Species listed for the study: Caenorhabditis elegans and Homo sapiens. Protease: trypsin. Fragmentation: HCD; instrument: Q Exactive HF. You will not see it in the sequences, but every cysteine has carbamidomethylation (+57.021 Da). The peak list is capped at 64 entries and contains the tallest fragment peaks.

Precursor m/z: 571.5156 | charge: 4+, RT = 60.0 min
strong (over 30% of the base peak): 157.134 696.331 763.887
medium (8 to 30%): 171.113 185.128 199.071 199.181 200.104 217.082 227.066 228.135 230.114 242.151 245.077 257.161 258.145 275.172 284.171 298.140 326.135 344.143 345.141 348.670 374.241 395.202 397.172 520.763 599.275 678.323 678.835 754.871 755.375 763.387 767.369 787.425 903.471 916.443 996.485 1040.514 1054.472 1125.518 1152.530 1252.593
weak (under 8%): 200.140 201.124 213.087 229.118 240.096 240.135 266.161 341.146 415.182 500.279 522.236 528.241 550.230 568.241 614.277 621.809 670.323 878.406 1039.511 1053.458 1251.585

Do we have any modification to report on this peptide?
Modifications to report: none.

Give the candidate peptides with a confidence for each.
{"EDVAQATSEQVETQAPADEHK": "confident"}

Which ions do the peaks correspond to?
y2 at 284.171 | y4 at 528.241 | y5 at 599.275 | y6 at 696.331 | y6^2 at 348.670 | y7 at 767.369 | y10 at 1125.518 | b2 at 245.077 | b3 at 344.143 | b4 at 415.182 | b6 at 614.277 | y2-H2O at 266.161 | y3-H2O at 395.202 | y6-H2O at 678.323 | y8-NH3 at 878.406 | b2-H2O at 227.066 | b3-H2O at 326.135 | b4-H2O at 397.172 | a2 at 217.082 | internal APA at 240.135 | internal SEQ at 345.141
Likely co-fragmented peptide: ALGLNTTHDNAEVVQK, charge 3, m/z 570.63; its peaks: b2 at 185.128 | b3 at 242.151 | y2 at 275.172 | y3 at 374.241 | y7 at 787.425 | y9 at 1039.511